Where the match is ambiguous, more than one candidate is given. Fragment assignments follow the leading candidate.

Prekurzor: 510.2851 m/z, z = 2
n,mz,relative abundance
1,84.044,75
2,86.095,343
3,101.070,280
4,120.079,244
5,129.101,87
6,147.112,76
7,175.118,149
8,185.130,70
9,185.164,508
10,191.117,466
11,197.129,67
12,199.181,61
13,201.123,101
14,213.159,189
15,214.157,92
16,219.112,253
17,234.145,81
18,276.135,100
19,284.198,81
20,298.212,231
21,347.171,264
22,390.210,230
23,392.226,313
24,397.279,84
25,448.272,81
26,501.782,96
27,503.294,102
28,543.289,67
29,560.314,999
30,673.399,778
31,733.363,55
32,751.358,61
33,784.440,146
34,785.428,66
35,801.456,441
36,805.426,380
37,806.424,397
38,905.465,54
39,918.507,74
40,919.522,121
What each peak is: 175.118 = y_1 +R, 390.210 = y_3 +SQ, 503.294 = y_4 +L, 560.314 = y_5 +G, 673.399 = y_6 +I, 801.456 = y_7 +Q, 219.112 = b_2 +AF, 347.171 = b_3 +Q, 543.289 = y_5-NH3, 392.226 = y_7-H2O 2+, 191.117 = a_2, 201.123 = int LS, 276.135 = int FQ, 284.198 = int IGL, 84.044 = imm. Q-NH3, 86.095 = imm. L/I, 101.070 = imm. Q, 120.079 = imm. F
Candidates, best first:
  AFQIGLSQR 99%
Calculated monoisotopic mass: 1018.5560 Da; Intensity explained: 63%; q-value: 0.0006

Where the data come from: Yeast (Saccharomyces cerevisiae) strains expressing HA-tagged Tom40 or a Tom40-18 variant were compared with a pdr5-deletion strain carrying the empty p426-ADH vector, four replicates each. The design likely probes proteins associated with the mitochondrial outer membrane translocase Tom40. Digestion enzyme: trypsin. Fragmentation used: HCD.